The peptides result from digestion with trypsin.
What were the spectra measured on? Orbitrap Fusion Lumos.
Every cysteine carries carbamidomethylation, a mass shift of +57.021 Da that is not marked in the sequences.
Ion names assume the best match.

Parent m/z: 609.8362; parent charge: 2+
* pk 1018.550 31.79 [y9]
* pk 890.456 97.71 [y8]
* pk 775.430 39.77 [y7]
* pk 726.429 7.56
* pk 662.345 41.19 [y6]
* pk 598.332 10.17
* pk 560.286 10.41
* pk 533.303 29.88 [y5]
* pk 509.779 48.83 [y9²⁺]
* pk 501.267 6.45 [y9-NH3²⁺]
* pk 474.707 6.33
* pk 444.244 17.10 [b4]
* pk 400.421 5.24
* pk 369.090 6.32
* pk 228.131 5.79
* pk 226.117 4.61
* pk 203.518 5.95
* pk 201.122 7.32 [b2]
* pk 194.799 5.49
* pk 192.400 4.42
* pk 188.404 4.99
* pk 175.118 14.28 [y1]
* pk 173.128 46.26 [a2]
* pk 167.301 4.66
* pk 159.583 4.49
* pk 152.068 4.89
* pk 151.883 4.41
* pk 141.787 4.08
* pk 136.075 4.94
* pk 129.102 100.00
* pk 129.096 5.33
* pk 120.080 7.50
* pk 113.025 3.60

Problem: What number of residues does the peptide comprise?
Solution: 11 residues.

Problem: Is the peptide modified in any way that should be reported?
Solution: Nope.

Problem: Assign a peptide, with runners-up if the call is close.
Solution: SLKDIEGSLTR
Posterior probability: 0.99

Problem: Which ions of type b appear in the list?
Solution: b2 and b4.

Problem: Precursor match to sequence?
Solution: The theoretical m/z is 609.8381, which gives an error of -3.0 ppm.

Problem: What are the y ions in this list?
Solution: y1, y5, y6, y7, y8 and y9.

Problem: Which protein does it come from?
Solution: GldO (gldO, A5FIT2), residues 123 to 133.